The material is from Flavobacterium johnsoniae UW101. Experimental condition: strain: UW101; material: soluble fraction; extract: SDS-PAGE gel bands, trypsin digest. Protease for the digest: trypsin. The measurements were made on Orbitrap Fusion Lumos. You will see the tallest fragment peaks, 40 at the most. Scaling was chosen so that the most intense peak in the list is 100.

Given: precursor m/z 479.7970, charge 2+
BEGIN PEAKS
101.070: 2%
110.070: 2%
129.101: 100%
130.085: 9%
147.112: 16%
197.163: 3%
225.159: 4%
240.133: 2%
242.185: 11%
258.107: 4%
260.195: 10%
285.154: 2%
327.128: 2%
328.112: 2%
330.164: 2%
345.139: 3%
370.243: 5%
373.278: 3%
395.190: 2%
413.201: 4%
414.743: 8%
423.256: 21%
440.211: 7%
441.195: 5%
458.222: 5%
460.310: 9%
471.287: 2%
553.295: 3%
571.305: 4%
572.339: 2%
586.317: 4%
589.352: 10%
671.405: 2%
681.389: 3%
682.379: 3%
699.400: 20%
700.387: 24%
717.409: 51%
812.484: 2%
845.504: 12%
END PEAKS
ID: LKQESLLK [0.99]
Modified residues: none
Precursor error: -6.7 ppm
From protein: histidine kinase (Fjoh_3354, A5FEK4)
Protein positions: 882-889
Neutral mass: 957.579 Da
Order not fixed by the main ion series: none
Matched peaks:
- 101.070: immonium Q
- 129.101: y1-18
- 130.085: y1-17
- 147.112: y1
- 225.159: b2-17
- 242.185: b2
- 258.107: int(QE)
- 260.195: y2
- 327.128: int(QES-18)
- 330.164: int(ESL)
- 345.139: int(QES)
- 370.243: b3
- 373.278: y3
- 414.743: y7-17^2
- 423.256: y7^2
- 458.222: int(QESL)
- 460.310: y4
- 471.287: p-17^2
- 586.317: b5
- 589.352: y5
- 671.405: a6
- 681.389: b6-18
- 682.379: b6-17
- 699.400: b6
- 700.387: y6-17
- 717.409: y6
- 812.484: b7
- 845.504: y7